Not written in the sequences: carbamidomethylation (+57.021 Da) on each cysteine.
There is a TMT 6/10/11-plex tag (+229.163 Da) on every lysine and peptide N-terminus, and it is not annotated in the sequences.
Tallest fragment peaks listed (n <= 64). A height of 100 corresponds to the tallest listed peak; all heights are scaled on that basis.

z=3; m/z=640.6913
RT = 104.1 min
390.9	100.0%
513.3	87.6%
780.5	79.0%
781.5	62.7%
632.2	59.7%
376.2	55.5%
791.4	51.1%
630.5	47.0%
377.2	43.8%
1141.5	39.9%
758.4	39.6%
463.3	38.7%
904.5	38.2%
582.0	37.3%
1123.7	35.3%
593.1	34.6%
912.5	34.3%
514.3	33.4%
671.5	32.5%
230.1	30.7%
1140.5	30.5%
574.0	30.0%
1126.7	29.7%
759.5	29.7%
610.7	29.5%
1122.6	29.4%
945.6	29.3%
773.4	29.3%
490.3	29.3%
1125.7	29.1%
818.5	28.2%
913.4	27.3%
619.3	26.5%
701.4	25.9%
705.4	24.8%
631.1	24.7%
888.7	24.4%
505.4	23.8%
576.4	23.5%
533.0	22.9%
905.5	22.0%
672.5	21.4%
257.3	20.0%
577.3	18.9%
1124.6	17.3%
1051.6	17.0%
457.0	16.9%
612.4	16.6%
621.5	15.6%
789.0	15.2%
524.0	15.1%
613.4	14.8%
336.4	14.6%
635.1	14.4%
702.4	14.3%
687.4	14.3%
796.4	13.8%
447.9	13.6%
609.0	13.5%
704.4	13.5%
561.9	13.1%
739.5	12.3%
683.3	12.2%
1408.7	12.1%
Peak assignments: 257.3 = y(2)^2, 376.2 = y(1), 390.9 = y(5)^2, 447.9 = b(7)-H2O^2, 457.0 = b(7)^2, 505.4 = b(8)^2, 513.3 = y(2), 514.3 = y(2)+i, 561.9 = b(9)-H2O^2, 582.0 = y(9)^2, 610.7 = y(10)^2 or b(10)-H2O^2, 612.4 = y(3), 619.3 = b(10)^2, 635.1 = precursor-H2O^3, 683.3 = y(4) or b(4)-H2O, 701.4 = b(4), 702.4 = b(4)+i, 704.4 = b(12)^2, 758.4 = b(5), 773.4 = b(13)^2, 780.5 = y(5), 912.5 = b(7), 1140.5 = b(9)
Candidate peptides:
- DGWLGPGPMPAVHK, 99%
Formula: C83[13C]8H140N20[15N]2O21S | Calculated mass: 1919.0493 Da | Error: +1.4 ppm | Share of listed intensity explained: 40% | Bond coverage: 9 of 13 | Organism: Homo sapiens | Stretches of unproven order: D1-L4, P6-G7

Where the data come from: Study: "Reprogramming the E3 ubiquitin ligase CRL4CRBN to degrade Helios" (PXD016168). This sample is of Homo sapiens origin. Sample conditions: run type: fraction series; strain: Jurkat; material: cells; health: T-cell acute lymphoblastic leukemia cell line; time: 4 hours; tmt channels: vehicle (DMSO) x3, ALV1 1 µM, ALV2 1 µM; fraction: 4. The peptides result from digestion with trypsin. MS2 spectra: CID, acquired on Orbitrap Fusion Lumos. The fragment scans are low resolution (about ±0.5 m/z).